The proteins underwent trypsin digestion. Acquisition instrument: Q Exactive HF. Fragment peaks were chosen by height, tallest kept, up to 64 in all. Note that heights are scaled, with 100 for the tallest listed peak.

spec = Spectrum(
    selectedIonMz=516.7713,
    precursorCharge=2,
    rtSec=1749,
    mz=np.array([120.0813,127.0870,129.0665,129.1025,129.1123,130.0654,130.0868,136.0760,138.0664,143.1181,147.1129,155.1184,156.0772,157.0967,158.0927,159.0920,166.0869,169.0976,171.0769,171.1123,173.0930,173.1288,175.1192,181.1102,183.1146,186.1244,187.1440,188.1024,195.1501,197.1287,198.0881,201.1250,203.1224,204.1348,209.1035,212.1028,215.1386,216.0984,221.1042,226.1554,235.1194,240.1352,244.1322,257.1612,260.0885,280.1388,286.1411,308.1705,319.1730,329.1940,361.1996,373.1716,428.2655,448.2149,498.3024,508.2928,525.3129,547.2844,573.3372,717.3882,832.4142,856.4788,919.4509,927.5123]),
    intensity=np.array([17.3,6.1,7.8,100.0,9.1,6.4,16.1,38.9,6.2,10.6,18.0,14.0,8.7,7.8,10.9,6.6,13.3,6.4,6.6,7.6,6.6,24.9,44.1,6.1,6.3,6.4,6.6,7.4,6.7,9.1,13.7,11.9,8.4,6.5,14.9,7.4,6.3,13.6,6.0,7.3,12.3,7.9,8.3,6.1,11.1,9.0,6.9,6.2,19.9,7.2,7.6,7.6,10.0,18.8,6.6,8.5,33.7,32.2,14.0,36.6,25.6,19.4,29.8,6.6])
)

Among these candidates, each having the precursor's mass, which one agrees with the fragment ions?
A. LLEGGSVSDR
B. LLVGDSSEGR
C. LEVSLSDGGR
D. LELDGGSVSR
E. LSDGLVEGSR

Answer: E
Matching b and y ions: 2 for A, 3 for B, 2 for C, 2 for D and 9 for E.

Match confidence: 0.99
Peak assignments: {"175.1192": "y1", "319.1730": "y3", "448.2149": "y4", "547.2844": "y5", "717.3882": "y7", "832.4142": "y8", "919.4509": "y9", "201.1250": "b2", "373.1716": "b4", "158.0927": "y1-NH3", "183.1146": "b2-H2O", "173.1288": "a2", "260.0885": "int SDG", "286.1411": "int DGL", "129.1123": "imm. R"}